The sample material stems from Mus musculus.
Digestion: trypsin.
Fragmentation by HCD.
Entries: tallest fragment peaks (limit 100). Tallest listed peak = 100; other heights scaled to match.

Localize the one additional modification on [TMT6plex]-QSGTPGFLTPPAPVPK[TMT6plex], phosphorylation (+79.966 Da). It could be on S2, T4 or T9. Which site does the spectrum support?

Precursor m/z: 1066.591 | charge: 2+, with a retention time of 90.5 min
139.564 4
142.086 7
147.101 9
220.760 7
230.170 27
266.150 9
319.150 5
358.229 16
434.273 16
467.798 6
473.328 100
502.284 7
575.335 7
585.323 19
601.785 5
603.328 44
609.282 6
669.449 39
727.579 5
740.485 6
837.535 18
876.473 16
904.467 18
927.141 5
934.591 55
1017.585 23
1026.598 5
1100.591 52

Site = T9; peptide = [TMT6plex]-QSGTPGFLT[Phospho]PPAPVPK[TMT6plex]. T9 fits b4+ at 603.328 and b7+ at 904.467; the alternative, T4, fails to. With the modification on T9 there is a fit to b3+ at 502.284, b4+ at 603.328 and b7+ at 904.467; with it on S2 there is not.

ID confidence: 0.90
Peak labels:
whole tag 230.170
internal-PPA 266.150
b1+ 358.229
y2+ 473.328
b3+ 502.284
a4+ 575.335
b4-H2O+ 585.323
b4+ 603.328
y4+ 669.449
y5+ 740.485
y6+ 837.535
a7+ 876.473
b7+ 904.467
y7+ 934.591
prec-H3PO4++ 1017.585
b9-H3PO4+ 1100.591